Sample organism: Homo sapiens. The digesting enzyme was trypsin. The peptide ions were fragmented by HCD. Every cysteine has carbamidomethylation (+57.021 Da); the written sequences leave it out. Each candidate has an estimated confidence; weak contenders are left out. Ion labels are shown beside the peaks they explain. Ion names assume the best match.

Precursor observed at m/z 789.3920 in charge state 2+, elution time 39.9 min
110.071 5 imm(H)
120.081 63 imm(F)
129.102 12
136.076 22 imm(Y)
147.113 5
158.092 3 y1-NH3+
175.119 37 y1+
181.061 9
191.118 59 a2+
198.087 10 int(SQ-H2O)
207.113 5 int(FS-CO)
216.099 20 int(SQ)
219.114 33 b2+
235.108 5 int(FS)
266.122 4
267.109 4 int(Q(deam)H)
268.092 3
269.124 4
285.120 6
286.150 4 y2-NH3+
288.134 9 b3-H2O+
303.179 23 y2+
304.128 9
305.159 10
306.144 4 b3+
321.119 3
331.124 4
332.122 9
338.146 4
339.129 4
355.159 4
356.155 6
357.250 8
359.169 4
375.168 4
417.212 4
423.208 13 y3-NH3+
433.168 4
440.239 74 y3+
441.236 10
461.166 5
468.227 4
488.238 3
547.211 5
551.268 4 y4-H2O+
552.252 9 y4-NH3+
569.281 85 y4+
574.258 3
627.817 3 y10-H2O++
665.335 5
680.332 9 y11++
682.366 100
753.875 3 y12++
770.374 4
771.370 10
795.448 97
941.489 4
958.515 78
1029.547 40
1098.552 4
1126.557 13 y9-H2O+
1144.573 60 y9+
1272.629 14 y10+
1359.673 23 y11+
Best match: AFSQIAYLDQ(deam)HQR
Confidence in the match: very high
PTMs: deamidation on Q10
Chemical formula: C70H104N20O22
From protein: Zinc finger protein 583 (ZNF583, Q96ND8)
Organism: Homo sapiens
Order not fixed by the main ion series: I5-D9